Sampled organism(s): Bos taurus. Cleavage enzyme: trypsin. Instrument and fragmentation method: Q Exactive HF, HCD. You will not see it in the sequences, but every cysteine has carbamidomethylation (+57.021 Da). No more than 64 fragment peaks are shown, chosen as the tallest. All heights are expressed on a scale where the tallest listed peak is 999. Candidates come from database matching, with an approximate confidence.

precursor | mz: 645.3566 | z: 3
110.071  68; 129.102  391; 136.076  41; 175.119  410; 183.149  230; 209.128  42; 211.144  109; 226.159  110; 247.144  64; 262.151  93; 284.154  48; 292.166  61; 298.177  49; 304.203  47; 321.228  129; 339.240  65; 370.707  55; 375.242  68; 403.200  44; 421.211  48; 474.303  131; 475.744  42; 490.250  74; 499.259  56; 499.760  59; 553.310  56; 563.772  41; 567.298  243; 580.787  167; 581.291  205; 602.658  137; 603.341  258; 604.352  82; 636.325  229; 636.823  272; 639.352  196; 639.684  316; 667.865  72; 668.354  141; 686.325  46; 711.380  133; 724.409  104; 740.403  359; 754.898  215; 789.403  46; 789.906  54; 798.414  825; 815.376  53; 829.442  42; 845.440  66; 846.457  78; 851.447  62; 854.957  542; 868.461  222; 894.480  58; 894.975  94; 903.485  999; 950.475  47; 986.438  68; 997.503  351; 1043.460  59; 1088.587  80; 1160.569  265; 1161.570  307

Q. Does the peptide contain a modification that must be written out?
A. No, nothing to report.

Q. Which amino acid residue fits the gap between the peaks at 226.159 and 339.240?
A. They sit 113.081 apart, and that matches leucine or isoleucine (L/I) (residue mass 113.084).

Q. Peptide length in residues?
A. It contains 18 residues.

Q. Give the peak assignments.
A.
y1 +R	175.119
y6	724.409
y9^2 +PQR	553.310
y12^2 +SAA	667.865
y13^2 +S	711.380
y14^2 +S	754.898
y15^2 +S	798.414
y16^2 +L	854.957
y17^2 +P	903.485
y17^3	602.658
b2 +KP	226.159
b3 +L	339.240
b9	829.442
y9-17	1088.587
y15-18^2	789.403
y15-17^2	789.906
y17-18^2	894.480
y17-17^2	894.975
b2-17	209.128
b3-18	321.228
b8-18	740.403
precursor-18^3	639.352
precursor-17^3	639.684
internal PL-28	183.149
internal PL	211.144
internal PLS	298.177
imm. H	110.071

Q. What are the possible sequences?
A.
- KPLSSSSAAPQRPITTHR | 99%
Likely also present: KVQAEDEADGPQTPHASR/3 at m/z 645.97, with y2 262.151, y5 567.298, y9 950.475, b9 986.438, b10 1043.460